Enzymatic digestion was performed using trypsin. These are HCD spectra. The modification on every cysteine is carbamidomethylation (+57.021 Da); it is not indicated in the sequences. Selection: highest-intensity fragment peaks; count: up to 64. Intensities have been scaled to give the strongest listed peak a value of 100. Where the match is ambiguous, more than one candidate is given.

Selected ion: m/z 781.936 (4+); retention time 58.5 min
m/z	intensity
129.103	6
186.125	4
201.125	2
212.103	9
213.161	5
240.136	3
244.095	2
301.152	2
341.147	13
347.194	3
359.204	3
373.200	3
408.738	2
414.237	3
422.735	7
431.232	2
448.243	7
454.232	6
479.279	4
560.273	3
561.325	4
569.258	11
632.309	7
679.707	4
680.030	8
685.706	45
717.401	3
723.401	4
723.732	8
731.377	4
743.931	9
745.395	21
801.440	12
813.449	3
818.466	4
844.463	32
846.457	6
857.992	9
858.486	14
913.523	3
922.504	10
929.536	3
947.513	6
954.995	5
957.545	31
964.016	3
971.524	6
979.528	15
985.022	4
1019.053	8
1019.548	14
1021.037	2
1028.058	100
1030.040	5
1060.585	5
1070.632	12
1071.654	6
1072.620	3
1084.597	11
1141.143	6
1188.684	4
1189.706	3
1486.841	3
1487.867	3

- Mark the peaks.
  y3 +AEK = 347.194, y4 +T = 448.243, y5 +L = 561.325, y7 +EK = 818.466, y8 +E = 947.513, y9 +L = 1060.585, y10 +K = 1188.684, y13 +GLQ = 1486.841, y13^2+ = 743.931, y14^2+ +D = 801.440, y15^2+ +I = 857.992, y16^2+ +E = 922.504, y17^2+ +N = 979.528, y18^2+ +P = 1028.058, y18^3+ = 685.706, y19^2+ +L = 1084.597, y19^3+ = 723.401, y20^2+ +L = 1141.143, b2 +GK = 186.125, b3 +D = 301.152, b4 +L = 414.237, b6 +SM = 632.309, b7 +I = 745.395, b7^2+ = 373.200, b8 +V = 844.463, b8^2+ = 422.735, b9 +L = 957.545, b9^2+ = 479.279, b10 +L = 1070.632, y1-H2O = 129.103, y18-H2O^2+ = 1019.053, y18-NH3^2+ = 1019.548, a7 = 717.401, int(LS) = 201.125, int(PN) = 212.103, int(IV) = 213.161, int(NE) = 244.095, int(PNE) = 341.147, int(SMIV) = 431.232, int(LPNE) = 454.232, int(PNEID) = 569.258, y19^3+ M+1 = 723.732

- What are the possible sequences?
  #1 GKDLSMIVLLPNEIDGLQKLEEKLTAEK (confidence 99%)

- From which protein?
  Serpin B3 (SERPINB3, P29508), residues 238 to 265 (shared; other genes: 1).